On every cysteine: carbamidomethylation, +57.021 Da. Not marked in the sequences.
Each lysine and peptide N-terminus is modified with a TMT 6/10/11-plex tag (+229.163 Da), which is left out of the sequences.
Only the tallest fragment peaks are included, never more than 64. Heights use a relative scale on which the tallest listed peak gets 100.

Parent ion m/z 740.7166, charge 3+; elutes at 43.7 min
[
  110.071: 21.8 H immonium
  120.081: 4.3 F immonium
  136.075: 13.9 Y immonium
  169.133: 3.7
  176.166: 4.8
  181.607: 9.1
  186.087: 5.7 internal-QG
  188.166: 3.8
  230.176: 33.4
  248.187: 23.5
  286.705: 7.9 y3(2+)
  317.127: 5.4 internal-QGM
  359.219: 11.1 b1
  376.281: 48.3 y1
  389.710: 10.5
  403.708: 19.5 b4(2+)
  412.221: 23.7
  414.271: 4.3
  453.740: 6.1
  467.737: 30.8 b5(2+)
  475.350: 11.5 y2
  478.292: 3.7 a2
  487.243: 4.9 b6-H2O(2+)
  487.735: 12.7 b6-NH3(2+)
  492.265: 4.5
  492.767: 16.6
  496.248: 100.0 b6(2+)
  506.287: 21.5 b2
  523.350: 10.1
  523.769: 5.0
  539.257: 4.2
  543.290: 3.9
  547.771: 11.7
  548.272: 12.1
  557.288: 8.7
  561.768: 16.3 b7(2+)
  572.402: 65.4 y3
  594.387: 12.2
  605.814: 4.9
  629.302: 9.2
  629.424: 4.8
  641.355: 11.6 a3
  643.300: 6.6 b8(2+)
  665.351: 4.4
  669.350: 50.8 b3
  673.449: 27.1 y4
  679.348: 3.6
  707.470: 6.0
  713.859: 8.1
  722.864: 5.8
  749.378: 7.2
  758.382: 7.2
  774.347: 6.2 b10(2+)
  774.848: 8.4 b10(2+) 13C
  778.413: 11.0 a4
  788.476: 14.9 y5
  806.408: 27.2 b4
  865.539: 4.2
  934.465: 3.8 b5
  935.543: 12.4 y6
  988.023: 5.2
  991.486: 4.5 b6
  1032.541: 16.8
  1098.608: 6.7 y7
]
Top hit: EFYHQGMYFDTPVK
Reliability: 99%
PTMs: only the fixed ones; Elemental formula: C99[13C]8H152N20[15N]2O27S; Error: +6.9 ppm; Bonds covered: 13 of 13; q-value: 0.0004; From protein: Glucans biosynthesis protein G (mdoG, P67556); Residues: 81-94; Observed mass: 2219.128 Da

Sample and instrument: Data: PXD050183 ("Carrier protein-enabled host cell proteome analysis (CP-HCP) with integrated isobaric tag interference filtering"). This one is from Escherichia coli. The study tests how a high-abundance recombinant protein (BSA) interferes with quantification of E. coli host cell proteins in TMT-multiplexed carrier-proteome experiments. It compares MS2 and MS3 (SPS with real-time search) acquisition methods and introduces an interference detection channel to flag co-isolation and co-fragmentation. Digested with trypsin. Note that the data were acquired on Orbitrap Fusion with HCD fragmentation.